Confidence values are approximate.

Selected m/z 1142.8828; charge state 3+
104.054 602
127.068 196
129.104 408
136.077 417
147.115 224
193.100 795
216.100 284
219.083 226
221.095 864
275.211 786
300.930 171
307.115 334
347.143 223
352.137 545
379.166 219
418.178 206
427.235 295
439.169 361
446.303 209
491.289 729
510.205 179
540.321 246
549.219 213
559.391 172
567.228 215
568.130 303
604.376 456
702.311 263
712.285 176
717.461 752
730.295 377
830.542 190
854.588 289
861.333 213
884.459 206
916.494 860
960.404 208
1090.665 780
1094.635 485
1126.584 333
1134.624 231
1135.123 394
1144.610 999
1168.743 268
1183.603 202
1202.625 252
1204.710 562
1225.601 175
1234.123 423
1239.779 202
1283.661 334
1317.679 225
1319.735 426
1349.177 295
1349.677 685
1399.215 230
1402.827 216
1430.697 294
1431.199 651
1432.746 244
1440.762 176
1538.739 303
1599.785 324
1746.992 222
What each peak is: y1 +K (147.115); y2 +K (275.211); y4 +TD (491.289); y5 +I (604.376); y6 +L (717.461); y7 +I (830.542); y9 +PY (1090.665); y10 +N (1204.710); y11 +D (1319.735); y20^2+ (1183.603); y21^2+ +T (1234.123); y22^2+ +V (1283.661); y23^2+ +M (1349.177); y24^2+ +Y (1430.697); b2 +GY (221.095); b3 +M (352.137); b4 +S (439.169); b5 +Q (567.228); b6 +Y (730.295); b7 +M (861.333); b8 +V (960.404); y1-H2O (129.104); y21-NH3^2+ (1225.601); b5-H2O (549.219); b6-H2O (712.285); a2 (193.100); int(SQ) (216.100); int(MS) (219.083); int(MSQ) (347.143); int(SQY) (379.166); int(YMSQ) (510.205); imm. M (104.054); imm. Y (136.077); y23^2+ iso1 (1349.677); y24^2+ iso1 (1431.199)
Putative peptide: GYMSQYMVTDNDKM(+15.99)EANLDNPYILITDKK
Certainty: 0.99
PTMs: oxidation on M14; Molecular formula: C148H232N36O51S3; Calculated mass: 3425.5829 Da; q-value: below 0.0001; Neutral mass: 3425.627 Da

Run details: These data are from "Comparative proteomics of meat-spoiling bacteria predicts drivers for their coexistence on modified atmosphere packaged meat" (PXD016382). Sample conditions: material: bacterial cells; medium: meat simulation medium; time: exponential growth phase. Digest: trypsin. Measured on Q Exactive HF-X (HCD).